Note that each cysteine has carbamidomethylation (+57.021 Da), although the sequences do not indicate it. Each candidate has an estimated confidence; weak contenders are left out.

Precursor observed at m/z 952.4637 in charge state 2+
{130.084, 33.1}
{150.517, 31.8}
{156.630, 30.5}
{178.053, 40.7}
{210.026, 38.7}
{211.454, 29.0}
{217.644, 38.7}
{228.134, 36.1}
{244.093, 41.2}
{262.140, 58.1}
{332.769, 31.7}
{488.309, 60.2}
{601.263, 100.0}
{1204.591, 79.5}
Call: [Gln->pyro-Glu]-QFVNEVSGQQCGVILDK
Posterior probability: 90%
Chemical formula: C82H130N22O28S | Monoisotopic mass: 1902.9146 Da | Error: -0.9 ppm | Backbone bonds with an ion: 4 of 16
Assigned peaks:
y2 262.140
y4 488.309
y11 1204.591
b5 601.263
y1-NH3 130.084
internal NE 244.093

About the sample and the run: The peptides come from proteins digested with trypsin. Peptides were fragmented with HCD and the spectra were recorded on Q Exactive.